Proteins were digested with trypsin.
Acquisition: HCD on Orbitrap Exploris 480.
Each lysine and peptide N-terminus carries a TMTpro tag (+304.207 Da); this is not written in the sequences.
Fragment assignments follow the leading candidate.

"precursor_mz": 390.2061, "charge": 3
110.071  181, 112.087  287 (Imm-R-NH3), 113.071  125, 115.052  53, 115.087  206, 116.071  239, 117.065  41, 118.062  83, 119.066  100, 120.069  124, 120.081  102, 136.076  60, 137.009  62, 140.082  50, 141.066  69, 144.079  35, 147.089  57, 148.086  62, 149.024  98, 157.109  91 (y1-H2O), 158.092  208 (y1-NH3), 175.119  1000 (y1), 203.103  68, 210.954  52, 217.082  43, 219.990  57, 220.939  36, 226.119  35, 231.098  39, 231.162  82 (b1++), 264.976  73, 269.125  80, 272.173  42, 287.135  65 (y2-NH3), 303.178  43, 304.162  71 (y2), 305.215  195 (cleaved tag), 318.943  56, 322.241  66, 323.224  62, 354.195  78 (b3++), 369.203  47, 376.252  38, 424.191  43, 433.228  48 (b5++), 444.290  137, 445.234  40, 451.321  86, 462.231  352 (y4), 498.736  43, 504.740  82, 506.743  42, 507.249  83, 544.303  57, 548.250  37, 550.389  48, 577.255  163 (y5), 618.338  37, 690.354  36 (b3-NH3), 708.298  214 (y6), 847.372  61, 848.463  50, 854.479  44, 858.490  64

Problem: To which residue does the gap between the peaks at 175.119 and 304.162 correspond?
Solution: The separation is 129.043, consistent with glutamate (E) at residue mass 129.043.

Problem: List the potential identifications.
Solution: RMDASER (prob. 99%)

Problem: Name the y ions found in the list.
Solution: y1, y2, y4, y5 and y6.